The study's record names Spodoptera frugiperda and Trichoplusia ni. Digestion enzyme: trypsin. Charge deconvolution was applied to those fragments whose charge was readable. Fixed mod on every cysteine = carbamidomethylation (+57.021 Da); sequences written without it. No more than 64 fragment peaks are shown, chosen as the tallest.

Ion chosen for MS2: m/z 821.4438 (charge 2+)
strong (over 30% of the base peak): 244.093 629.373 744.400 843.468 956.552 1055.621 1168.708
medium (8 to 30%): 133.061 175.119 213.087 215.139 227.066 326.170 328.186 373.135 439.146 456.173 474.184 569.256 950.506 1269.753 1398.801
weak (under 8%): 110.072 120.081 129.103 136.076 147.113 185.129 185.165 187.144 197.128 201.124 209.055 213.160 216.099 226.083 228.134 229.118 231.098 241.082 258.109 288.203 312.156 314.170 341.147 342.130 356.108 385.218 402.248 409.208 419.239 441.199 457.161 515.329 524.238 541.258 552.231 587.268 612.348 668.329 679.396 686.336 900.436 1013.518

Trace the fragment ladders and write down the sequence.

The precursor m/z of 821.4438 at charge 2+ translates to a neutral mass of 1640.873 Da.

The y-ion series, read from the C-terminus, with a start of 19.018 (water plus a proton):
y1 175.119: +156.101 = R
y2 288.203: +113.084 = L/I
y3 402.248: +114.045 = N
y4 515.329: +113.081 = L/I
y5 629.373: +114.044 = N
y6 744.400: +115.027 = D
y7 843.468: +99.068 = V
y8 956.552: +113.084 = L/I
y9 1055.621: +99.069 = V
y10 1168.708: +113.087 = L/I
y11 1269.753: +101.045 = T
y12 1398.801: +129.048 = E
Last y -> MH+ (whole peptide): 243.08 = possibly D + Q, or E + N

The b-ion series, read from the N-terminus, with a start of 1.007 (one proton):
b2 244.093: +243.086 = possibly D + Q, or E + N, or G + W
b3 373.135: +129.042 = E
b4 474.184: +101.049 = T
b5 587.268: +113.084 = L/I
b6 686.336: +99.068 = V
b ion 1013.518: +327.182 = a gap, not read here

These steps get as far as [243.086]ETLVLVDNLNLR, leaving the gaps open. L = Leu or Ile.

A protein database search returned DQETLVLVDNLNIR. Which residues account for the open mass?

- DQ: calculated 243.086, observed 243.086
Peptide mass: 1640.873 Da (calculated).

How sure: 99%
Peak identities:
175.119 → y1+
185.165 → internal LV-CO
187.144 → internal TL-CO
197.128 → internal TL-H2O
213.087 → internal ET-H2O
213.160 → internal LV
215.139 → internal TL
216.099 → a2+
226.083 → b2-H2O+
227.066 → b2-NH3+
228.134 → internal NL
231.098 → internal ET
244.093 → b2+
258.109 → internal QE
288.203 → y2+
328.186 → internal LVD
356.108 → b3-NH3+
373.135 → b3+
385.218 → y3-NH3+
402.248 → y3+
456.173 → b4-H2O+
457.161 → b4-NH3+
474.184 → b4+
515.329 → y4+
569.256 → b5-H2O+
587.268 → b5+
612.348 → y5-NH3+
629.373 → y5+
668.329 → b6-H2O+
686.336 → b6+
744.400 → y6+
843.468 → y7+
956.552 → y8+
1013.518 → b9+
1055.621 → y9+
1168.708 → y10+
1269.753 → y11+
1398.801 → y12+